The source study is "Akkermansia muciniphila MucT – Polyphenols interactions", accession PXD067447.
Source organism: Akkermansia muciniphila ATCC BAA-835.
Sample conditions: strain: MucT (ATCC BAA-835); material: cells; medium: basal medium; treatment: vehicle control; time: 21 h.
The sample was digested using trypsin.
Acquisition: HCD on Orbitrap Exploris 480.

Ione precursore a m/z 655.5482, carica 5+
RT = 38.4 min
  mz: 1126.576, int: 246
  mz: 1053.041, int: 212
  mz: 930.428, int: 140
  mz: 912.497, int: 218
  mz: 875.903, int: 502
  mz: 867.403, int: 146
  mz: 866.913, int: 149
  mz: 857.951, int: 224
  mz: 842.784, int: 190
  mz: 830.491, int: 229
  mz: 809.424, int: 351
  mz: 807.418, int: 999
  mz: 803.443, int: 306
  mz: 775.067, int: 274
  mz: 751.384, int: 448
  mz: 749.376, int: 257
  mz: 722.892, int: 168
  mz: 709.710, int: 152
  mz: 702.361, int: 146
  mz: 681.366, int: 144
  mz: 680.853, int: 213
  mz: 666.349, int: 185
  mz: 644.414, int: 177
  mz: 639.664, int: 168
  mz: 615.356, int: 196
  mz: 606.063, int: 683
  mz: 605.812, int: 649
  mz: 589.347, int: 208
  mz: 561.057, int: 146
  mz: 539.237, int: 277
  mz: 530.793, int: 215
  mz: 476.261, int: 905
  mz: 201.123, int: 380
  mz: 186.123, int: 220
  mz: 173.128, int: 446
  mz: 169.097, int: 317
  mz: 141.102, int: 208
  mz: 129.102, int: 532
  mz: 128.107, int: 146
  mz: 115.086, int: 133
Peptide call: AAGCHVPLVADIHFKPDAAMEAAKWVEKIR - good
Matched intensity: 19%
Backbone bonds with an ion: 8 of 29
Protein: 4-hydroxy-3-methylbut-2-en-1-yl diphosphate synthase (flavodoxin) (ispG, B2UKT9)
Identified fragments: a(2) = 115.086 | b(6) = 539.237 | y(10)++ = 615.356 | y(5) = 644.414 | y(18)+++ = 709.710 | b(8) = 749.376 | y(14)++ = 809.424 | y(6) = 830.491 | y(15)++ = 857.951 | y(24)+++ = 912.497